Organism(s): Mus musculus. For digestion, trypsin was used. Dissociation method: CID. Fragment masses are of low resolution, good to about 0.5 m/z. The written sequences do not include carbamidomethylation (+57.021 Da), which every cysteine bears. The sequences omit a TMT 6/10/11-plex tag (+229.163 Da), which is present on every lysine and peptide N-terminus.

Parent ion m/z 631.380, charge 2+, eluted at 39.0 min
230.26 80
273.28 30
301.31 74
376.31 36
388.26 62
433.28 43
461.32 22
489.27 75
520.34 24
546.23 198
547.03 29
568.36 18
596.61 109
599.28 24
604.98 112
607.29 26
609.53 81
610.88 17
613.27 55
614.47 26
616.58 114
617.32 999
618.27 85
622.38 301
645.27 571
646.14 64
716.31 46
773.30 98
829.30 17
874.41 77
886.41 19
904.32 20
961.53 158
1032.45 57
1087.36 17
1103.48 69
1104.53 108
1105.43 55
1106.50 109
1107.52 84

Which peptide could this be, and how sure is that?
1) ASTGVPSGK, high, 99%

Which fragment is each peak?
273.28 a1; 301.31 b1; 376.31 y1; 388.26 b2; 433.28 y2; 461.32 a3; 489.27 b3; 520.34 y3; 546.23 b4; 547.03 b4 isotope; 599.28 y4-18; 617.32 y4; 618.27 y4 isotope; 622.38 precursor-18^2; 645.27 b5; 646.14 b5 isotope; 716.31 y5; 773.30 y6; 829.30 b7; 874.41 y7; 886.41 b8; 961.53 y8

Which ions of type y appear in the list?
y1, y2, y3, y4, y5, y6, y7 and y8.

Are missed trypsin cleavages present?
Count: 0.